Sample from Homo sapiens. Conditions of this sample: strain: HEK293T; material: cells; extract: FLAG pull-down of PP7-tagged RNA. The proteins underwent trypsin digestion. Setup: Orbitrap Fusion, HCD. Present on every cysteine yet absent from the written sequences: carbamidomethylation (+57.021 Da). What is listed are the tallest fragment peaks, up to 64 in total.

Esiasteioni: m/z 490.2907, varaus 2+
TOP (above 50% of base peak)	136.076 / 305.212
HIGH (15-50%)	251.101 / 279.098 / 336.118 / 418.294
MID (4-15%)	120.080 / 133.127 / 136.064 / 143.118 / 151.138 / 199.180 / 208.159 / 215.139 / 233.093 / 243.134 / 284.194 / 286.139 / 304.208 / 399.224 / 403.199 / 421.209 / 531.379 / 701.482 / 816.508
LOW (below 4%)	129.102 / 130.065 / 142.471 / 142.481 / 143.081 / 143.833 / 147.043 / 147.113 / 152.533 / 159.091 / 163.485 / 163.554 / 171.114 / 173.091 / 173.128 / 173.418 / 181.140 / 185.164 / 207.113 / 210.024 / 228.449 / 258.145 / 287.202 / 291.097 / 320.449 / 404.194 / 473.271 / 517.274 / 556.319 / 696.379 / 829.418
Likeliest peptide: YDGIILPGK(+4.03)
Probability: 99%
Molecular formula: C46H70[2H]4N10O13
Mass error: -2.0 ppm
Intensity explained: 71%
Protein: Large ribosomal subunit protein uL5 (RPL11, P62913)
Residues: 170-178
Marked peaks: 133.127 y1-H2O, 136.076 imm(Y), 143.118 int(GI-CO), 151.138 y1, 171.114 int(GI), 208.159 y2, 251.101 a2, 279.098 b2, 284.194 int(GII), 286.139 int(DGI), 287.202 y3-H2O, 305.212 y3, 336.118 b3, 399.224 int(DGII), 418.294 y4, 531.379 y5, 701.482 y7, 816.508 y8